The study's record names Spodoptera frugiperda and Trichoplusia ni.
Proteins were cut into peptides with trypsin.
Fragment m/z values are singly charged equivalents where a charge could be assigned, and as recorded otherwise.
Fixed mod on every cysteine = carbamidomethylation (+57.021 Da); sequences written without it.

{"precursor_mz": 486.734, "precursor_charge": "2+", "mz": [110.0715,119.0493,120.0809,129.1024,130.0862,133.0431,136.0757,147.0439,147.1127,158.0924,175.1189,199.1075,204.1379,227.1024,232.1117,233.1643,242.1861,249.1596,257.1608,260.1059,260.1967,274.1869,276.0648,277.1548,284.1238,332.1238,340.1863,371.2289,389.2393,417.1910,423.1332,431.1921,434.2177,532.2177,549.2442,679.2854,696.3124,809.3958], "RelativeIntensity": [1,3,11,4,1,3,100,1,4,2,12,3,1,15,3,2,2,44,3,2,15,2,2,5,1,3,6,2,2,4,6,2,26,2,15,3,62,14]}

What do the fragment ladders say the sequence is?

The precursor's neutral mass is 971.453 Da, given m/z 486.734 and charge 2+.

y series from the C-terminal end, starting value H2O + H+ (19.018):
y1 175.1189: +156.1011 = R
y2 274.1869: +99.0680 = V
y3 434.2177: +160.0308 = C(+57.02)
y4 549.2442: +115.0265 = D
y5 696.3124: +147.0682 = F
y6 809.3958: +113.0834 = L/I
Whole peptide (MH+) minus the last y ion: 163.06 = Y

The peptide assignment is YLFDCVR, for which the calculated mass is 971.453 Da. The steps do not tell L from I, so the letters chosen there are not shown by the ladders.

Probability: 99%
Annotation: 120.0809 (immonium F), 133.0431 (immonium C(cam)), 136.0757 (immonium Y), 158.0924 (y1-NH3), 175.1189 (y1), 232.1117 (int CV-CO), 249.1596 (a2), 257.1608 (y2-NH3), 260.1059 (int CV), 274.1869 (y2), 276.0648 (int DC), 277.1548 (b2), 417.1910 (y3-NH3), 423.1332 (int FDC), 434.2177 (y3), 532.2177 (y4-NH3), 549.2442 (y4), 679.2854 (y5-NH3), 696.3124 (y5), 809.3958 (y6)